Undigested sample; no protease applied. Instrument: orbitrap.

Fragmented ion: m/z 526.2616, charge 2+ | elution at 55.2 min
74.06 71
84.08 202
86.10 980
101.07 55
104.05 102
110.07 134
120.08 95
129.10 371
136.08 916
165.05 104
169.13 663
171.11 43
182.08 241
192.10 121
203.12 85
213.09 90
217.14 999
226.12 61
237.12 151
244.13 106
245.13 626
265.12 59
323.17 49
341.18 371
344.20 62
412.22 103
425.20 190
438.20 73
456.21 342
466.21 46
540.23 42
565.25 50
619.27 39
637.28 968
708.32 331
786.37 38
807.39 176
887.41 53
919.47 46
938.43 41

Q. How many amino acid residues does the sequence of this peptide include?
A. Residues: 9.

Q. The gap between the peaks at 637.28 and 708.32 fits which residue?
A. It works out to 71.04, which fits alanine (A) (residue mass 71.04).

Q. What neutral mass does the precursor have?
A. 1050.509 Da = 2 × (m/z − 1.00728).

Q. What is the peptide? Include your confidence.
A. IMVAPDKDY, very high, 99%

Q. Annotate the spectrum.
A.
imm. K-NH3: 84.08
imm. L/I: 86.10
imm. M: 104.05
imm. Y: 136.08
internal VA: 171.11
y1: 182.08
internal PD: 213.09
a2: 217.14
internal DK: 244.13
b2: 245.13
internal PDK: 341.18
b3: 344.20
internal APDK: 412.22
y3: 425.20
internal PDKD: 456.21
y4: 540.23
y5-H2O: 619.27
y5: 637.28
y6: 708.32
y7: 807.39
y8: 938.43

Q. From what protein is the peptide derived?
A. Dynein light chain roadblock-type 1 (DYNLRB1, Q9NP97), residues 78 to 86.

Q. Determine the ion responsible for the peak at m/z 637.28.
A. Ion: y5. m/z: 637.28. Corresponds to the last 5 residues (PDKDY), charge 1+.

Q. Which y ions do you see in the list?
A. y1, y3, y4, y5, y6, y7 and y8.

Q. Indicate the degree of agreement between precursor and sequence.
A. By calculation the m/z is 526.2601, which means an error of +2.9 ppm.